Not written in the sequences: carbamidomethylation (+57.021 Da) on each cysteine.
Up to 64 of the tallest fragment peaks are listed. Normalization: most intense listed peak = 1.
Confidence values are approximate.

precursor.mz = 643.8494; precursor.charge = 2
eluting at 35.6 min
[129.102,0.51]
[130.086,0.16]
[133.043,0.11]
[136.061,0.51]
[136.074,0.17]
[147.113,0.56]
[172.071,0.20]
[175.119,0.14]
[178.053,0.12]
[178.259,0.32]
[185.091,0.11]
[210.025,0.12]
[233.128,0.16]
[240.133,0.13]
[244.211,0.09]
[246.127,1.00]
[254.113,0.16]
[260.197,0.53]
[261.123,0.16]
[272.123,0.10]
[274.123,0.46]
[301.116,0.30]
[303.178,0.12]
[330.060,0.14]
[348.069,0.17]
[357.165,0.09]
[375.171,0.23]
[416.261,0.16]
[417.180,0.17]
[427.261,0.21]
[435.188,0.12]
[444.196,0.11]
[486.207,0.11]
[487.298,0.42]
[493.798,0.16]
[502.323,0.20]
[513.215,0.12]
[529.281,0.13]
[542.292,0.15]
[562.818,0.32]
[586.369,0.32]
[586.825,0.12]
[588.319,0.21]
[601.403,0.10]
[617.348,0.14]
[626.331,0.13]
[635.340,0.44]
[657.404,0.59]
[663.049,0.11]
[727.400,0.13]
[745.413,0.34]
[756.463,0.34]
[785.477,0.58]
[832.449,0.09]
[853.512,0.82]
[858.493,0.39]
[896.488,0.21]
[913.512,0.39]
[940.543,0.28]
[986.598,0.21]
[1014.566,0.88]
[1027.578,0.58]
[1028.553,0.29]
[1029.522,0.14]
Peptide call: NGEKLQDLELK
Confidence: 0.99
Error: -2.7 ppm; Share of listed intensity explained: 27%; Bonds covered: 9 of 10; Source protein: Vigilin (Hdlbp, Q8VDJ3); Organism: Mus musculus; Order not fixed by the main ion series: L8-E9
Peak assignments:
y1-H2O	129.102
y1-NH3	130.086
y1	147.113
b2	172.071
y2	260.197
b3	301.116
y8++	493.798
y4	502.323
b5	542.292
y10++	586.825
y5	617.348
precursor-NH3++	635.340
y6-H2O	727.400
y6	745.413
y7	858.493
y8	986.598
Likely co-fragmented peptide: CLTQQAVALQR [z=2] - y1 175.119, b2 274.123, y2 303.178, b3 375.171, y3 416.261, y4 487.298, y5 586.369, y6 657.404, y9 1014.566

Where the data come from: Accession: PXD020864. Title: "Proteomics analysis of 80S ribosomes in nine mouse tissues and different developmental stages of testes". Sample origin: Mus musculus. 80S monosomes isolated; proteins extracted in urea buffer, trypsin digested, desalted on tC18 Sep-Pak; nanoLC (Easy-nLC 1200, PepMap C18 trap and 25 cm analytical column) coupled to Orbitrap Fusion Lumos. The sample: material: liver; time: adult; extract: 80S ribosome (monosome) proteins. The protease used was trypsin. Fragmentation by HCD; spectra measured on Orbitrap Fusion Lumos.